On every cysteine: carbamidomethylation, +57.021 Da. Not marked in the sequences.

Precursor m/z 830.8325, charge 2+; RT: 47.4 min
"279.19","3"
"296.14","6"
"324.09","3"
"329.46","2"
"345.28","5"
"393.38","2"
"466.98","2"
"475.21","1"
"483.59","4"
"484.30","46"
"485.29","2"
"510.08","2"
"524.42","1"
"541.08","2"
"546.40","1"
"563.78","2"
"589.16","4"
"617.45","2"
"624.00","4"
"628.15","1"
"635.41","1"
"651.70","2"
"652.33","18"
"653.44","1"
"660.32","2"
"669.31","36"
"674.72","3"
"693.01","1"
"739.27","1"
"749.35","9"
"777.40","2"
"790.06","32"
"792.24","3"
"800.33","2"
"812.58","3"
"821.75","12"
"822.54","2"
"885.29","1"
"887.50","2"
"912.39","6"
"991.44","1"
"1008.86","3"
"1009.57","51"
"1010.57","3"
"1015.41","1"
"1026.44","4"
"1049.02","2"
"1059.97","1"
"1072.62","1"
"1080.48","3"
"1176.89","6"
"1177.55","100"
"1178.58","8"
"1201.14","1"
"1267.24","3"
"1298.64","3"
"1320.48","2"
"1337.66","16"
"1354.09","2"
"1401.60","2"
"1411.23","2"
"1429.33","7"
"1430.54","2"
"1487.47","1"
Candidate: CYCPAPYCQ(deam)DIGR - 0.98
PTMs: deamidation on Q9
Calculated mass: 1659.6480 Da
Mass error: +1.5 ppm
Share of listed intensity explained: 69%
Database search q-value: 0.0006
Protein: Spider venom protein (NPIL_327891, A0A8X6UUP1)
Taxon: Nephila pilipes
Order not shown by the fragments: C1-Y2, P6-D10, I11-R13
Peak annotations:
"279.19","3" ?
"296.14","6" a2
"324.09","3" b2
"329.46","2" ?
"345.28","5" y3
"393.38","2" ?
"466.98","2" ?
"475.21","1" ?
"483.59","4" ?
"484.30","46" b3
"485.29","2" b3 isotope
"510.08","2" ?
"524.42","1" ?
"541.08","2" ?
"546.40","1" ?
"563.78","2" ?
"589.16","4" ?
"617.45","2" ?
"624.00","4" ?
"628.15","1" ?
"635.41","1" ?
"651.70","2" ?
"652.33","18" b5
"653.44","1" b5 isotope
"660.32","2" ?
"669.31","36" y11^2+
"674.72","3" ?
"693.01","1" ?
"739.27","1" ?
"749.35","9" y6 or b6
"777.40","2" ?
"790.06","32" ?
"792.24","3" ?
"800.33","2" ?
"812.58","3" ?
"821.75","12" prec-18^2+
"822.54","2" ?
"885.29","1" ?
"887.50","2" ?
"912.39","6" ?
"991.44","1" ?
"1008.86","3" ?
"1009.57","51" y8
"1010.57","3" y8 isotope
"1015.41","1" ?
"1026.44","4" ?
"1049.02","2" ?
"1059.97","1" ?
"1072.62","1" ?
"1080.48","3" y9
"1176.89","6" ?
"1177.55","100" y10
"1178.58","8" y10 isotope
"1201.14","1" ?
"1267.24","3" ?
"1298.64","3" ?
"1320.48","2" ?
"1337.66","16" y11
"1354.09","2" ?
"1401.60","2" a11
"1411.23","2" ?
"1429.33","7" ?
"1430.54","2" ?
"1487.47","1" ?

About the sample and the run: Sample origin: Nephila pilipes. Recorded for this sample: material: dragline silk. The sample was digested using trypsin. Recorded on LTQ Orbitrap. Expect fragment mass errors of up to 0.5 m/z.